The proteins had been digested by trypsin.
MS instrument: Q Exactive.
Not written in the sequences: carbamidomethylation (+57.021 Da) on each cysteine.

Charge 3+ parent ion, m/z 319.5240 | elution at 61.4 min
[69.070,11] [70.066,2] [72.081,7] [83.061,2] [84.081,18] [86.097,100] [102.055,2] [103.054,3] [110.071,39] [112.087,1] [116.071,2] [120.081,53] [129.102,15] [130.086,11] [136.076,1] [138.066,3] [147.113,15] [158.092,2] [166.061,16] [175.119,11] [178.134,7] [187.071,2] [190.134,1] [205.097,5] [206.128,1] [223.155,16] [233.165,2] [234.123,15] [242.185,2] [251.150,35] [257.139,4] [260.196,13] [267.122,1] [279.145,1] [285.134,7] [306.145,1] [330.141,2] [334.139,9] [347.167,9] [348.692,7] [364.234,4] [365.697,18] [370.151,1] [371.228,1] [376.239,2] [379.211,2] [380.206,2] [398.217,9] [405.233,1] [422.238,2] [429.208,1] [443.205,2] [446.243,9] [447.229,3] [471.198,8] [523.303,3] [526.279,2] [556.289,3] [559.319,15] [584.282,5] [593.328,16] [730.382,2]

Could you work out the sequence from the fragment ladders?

The precursor, m/z 319.5240 with charge state 3+, has neutral mass 955.550 Da.

The y ions, taken from the C-terminus, build up from water plus a proton (19.018):
y1 147.113: +128.095 = K
y2 260.196: +113.083 = L/I
y? 593.328: +333.132 = a gap, perhaps F + W, or M(+15.99) + W
y? 730.382: +137.054 = H
MH+ - last y ion: 226.18 = possibly L/I + L/I

Reading, N- to C-terminus: [226.18 Da]H[333.132 Da]LK (unresolved stretches are given as masses). L = Leu or Ile.

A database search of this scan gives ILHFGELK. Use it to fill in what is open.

226.18: IL, 226.168 by calculation
333.132: FGE, 333.132 by calculation
Total: 955.549 Da calculated, 955.550 Da from the precursor.

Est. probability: 99%
Identified fragments: Imm-K-NH3 = 84.081 | Imm-L/I = 86.097 | Imm-E = 102.055 | Imm-H = 110.071 | Imm-F = 120.081 | y1-H2O = 129.102 | y1-NH3 = 130.086 | y1 = 147.113 | internal GE = 187.071 | internal FG = 205.097 | internal LH-CO = 223.155 | y2-H2O = 242.185 | internal LH = 251.150 | internal HF-CO = 257.139 | y2 = 260.196 | internal HF = 285.134 | internal FGE = 334.139 | b3 = 364.234 | y6++ = 365.697 | y3-H2O = 371.228 | internal LHF = 398.217 | y7++ = 422.238 | internal HFGE = 471.198 | y5 = 593.328 | y6 = 730.382